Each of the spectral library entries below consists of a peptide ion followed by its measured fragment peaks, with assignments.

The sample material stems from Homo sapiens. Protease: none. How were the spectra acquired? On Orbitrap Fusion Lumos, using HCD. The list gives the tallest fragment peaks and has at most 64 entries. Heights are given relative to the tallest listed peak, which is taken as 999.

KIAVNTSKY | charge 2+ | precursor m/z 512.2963
112.051 : 42
120.081 : 155
127.087 : 47
129.066 : 57
129.097 : 46
129.102 : 999
136.062 : 81
136.076 : 112 Imm-Y
147.076 : 59
147.113 : 44
152.057 : 87
155.082 : 39
165.055 : 58
166.086 : 186
171.076 : 64
175.072 : 37
178.216 : 65
182.081 : 118 y1
197.092 : 66
197.165 : 94
212.103 : 41
216.097 : 50
216.134 : 89
226.119 : 44
228.134 : 60
237.123 : 62
242.186 : 57 b2
310.177 : 116 y2
376.190 : 33
386.204 : 34 AVNT internal
391.680 : 368
397.208 : 80 y3
422.227 : 42
430.764 : 53
434.227 : 43
438.245 : 38
455.225 : 37
456.738 : 48
484.265 : 62
494.283 : 34
498.255 : 75 y4
503.778 : 155 parent-NH3++
504.274 : 118
612.300 : 83 y5
618.290 : 36
622.378 : 36
667.336 : 42
696.408 : 44 b7-H2O
697.395 : 46 b7-NH3
711.369 : 69 y6
714.411 : 109 b7
741.376 : 69
743.372 : 60
782.345 : 98
782.416 : 370
796.385 : 139
841.395 : 34
842.507 : 36 b8
844.420 : 34
858.431 : 36
888.444 : 35
889.448 : 43
894.480 : 48
895.499 : 200 y8
ID confidence: near certain

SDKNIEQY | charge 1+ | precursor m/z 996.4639
129.102 : 487
136.075 : 43 Imm-Y
155.081 : 89
171.076 : 50
182.081 : 49 y1
200.139 : 166 NI-CO internal
208.108 : 109
226.118 : 161
228.134 : 211 NI internal
240.098 : 72 EQ-H2O internal
243.133 : 42 IE internal
244.129 : 60 DK internal
258.108 : 69 EQ internal
292.128 : 111 y2-H2O
293.113 : 85
310.139 : 93 y2
313.151 : 202
330.177 : 64
331.161 : 317 b3
341.145 : 52
354.177 : 53
355.161 : 55
356.229 : 72 KNI internal
357.177 : 136 NIE internal
383.156 : 42
410.166 : 86
421.172 : 56 y3-H2O
424.183 : 43
427.193 : 387 b4-H2O
428.176 : 323 b4-NH3
442.193 : 82
445.204 : 999 b4
446.187 : 64
485.271 : 66 KNIE internal
496.241 : 47
511.215 : 43
513.267 : 181
523.252 : 71
530.293 : 239 a5
540.277 : 91 b5-H2O
541.262 : 188 b5-NH3
556.235 : 118
557.220 : 46
558.288 : 571 b5
570.253 : 58
574.247 : 52
624.299 : 59
641.325 : 67
642.307 : 75
652.294 : 76
659.332 : 45 a6
669.319 : 172 b6-H2O
670.305 : 135 b6-NH3
685.278 : 49
687.331 : 314 b6
780.354 : 49
794.405 : 91 y6
797.375 : 84 b7-H2O
798.363 : 101 b7-NH3
815.388 : 120 b7
833.392 : 51
863.545 : 46
881.560 : 75
979.434 : 112 parent-NH3
ID confidence: near certain

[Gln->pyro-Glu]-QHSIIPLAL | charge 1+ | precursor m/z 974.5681
112.530 : 13
119.911 : 13
121.707 : 15
129.102 : 21
139.060 : 18
151.298 : 16
161.918 : 17
163.059 : 16
165.599 : 17
165.975 : 18
173.127 : 21
178.214 : 30
183.149 : 127 IP-CO internal
185.129 : 33 y2-H2O
203.139 : 27 y2
211.144 : 180 IP internal
213.120 : 17
221.103 : 26 a2
222.743 : 19
249.098 : 227 b2
282.182 : 120 PLA internal
312.049 : 21
318.119 : 186
336.130 : 519 b3
385.195 : 23
395.264 : 35 y4-H2O
403.209 : 328
413.193 : 26
413.276 : 249 y4
419.205 : 42
421.219 : 581 a4
431.203 : 670 b4-H2O
449.214 : 999 b4
449.250 : 34
507.250 : 23
526.361 : 39 y5
534.304 : 186 a5
544.288 : 42 b5-H2O
558.926 : 25
560.095 : 24
562.298 : 331 b5
748.226 : 24
ID confidence: near certain